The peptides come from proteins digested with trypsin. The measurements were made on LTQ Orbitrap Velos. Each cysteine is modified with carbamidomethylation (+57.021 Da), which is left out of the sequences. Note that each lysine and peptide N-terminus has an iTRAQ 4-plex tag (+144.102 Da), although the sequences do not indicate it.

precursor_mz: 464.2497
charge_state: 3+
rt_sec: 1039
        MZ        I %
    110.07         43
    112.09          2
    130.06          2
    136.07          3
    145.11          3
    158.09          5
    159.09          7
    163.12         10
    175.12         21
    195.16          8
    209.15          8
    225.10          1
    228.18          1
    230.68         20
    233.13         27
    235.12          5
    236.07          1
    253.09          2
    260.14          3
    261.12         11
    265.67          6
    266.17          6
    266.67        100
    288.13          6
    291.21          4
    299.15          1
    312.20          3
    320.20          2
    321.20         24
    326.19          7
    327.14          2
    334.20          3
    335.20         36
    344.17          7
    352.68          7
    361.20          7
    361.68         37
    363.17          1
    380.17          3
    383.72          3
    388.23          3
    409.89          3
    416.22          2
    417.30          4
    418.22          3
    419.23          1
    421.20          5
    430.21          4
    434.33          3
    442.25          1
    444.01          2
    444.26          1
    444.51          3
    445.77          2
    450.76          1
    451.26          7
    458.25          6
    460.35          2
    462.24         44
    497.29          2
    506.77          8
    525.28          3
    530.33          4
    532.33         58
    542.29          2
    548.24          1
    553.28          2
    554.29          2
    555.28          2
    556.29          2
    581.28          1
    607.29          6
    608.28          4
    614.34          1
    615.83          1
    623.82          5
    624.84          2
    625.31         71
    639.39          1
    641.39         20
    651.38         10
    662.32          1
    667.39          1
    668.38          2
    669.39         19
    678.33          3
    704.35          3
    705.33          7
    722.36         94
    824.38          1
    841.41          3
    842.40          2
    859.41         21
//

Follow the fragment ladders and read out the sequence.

Precursor record: m/z 464.2497 | charge 3+ | neutral mass 1389.727 Da.

y series, read from the C-terminus, starting from water plus a proton (19.018):
y1 175.12: +156.10 = R
y2 361.20: +186.08 = W
y3 462.24: +101.04 = T
y4 625.31: +163.07 = Y
y5 722.36: +97.05 = P
y6 859.41: +137.05 = H
Subtracting the last y ion from MH+: 531.32 = a mass that would fit D + K(+144.10), after taking off the terminal +144.10

The b ladder begins at 1.007 (a proton) and is read from the N-terminus:
b1 417.30: +416.29 = K(+144.10) with the terminal +144.10
b2 532.33: +115.03 = D
b3 669.39: +137.06 = H

The matched peptide reads KDHPYTWR and has a calculated mass of 1389.740 Da.

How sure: 99%
Identified fragments:
m/z 110.07: Imm-H
m/z 112.09: Imm-R-NH3
m/z 136.07: Imm-Y
m/z 158.09: y1-NH3
m/z 159.09: Imm-W
m/z 175.12: y1
m/z 209.15: b1++
m/z 225.10: internal DH-CO
m/z 233.13: internal PY-CO
m/z 235.12: internal HP
m/z 253.09: internal DH
m/z 260.14: internal TW-CO
m/z 261.12: internal PY
m/z 266.67: b2++
m/z 288.13: internal TW
m/z 326.19: b3-H2O++
m/z 335.20: b3++
m/z 344.17: y2-NH3
m/z 352.68: y5-H2O++
m/z 361.20: y2
m/z 361.68: y5++
m/z 383.72: b4++
m/z 417.30: b1
m/z 421.20: y6-H2O++
m/z 430.21: y6++
m/z 458.25: prec-H2O+++
m/z 462.24: y3
m/z 506.77: b6-H2O++
m/z 532.33: b2
m/z 607.29: y4-H2O
m/z 608.28: y4-NH3
m/z 625.31: y4
m/z 641.39: a3
m/z 651.38: b3-H2O
m/z 669.39: b3
m/z 704.35: y5-H2O
m/z 705.33: y5-NH3
m/z 722.36: y5
m/z 841.41: y6-H2O
m/z 842.40: y6-NH3
m/z 859.41: y6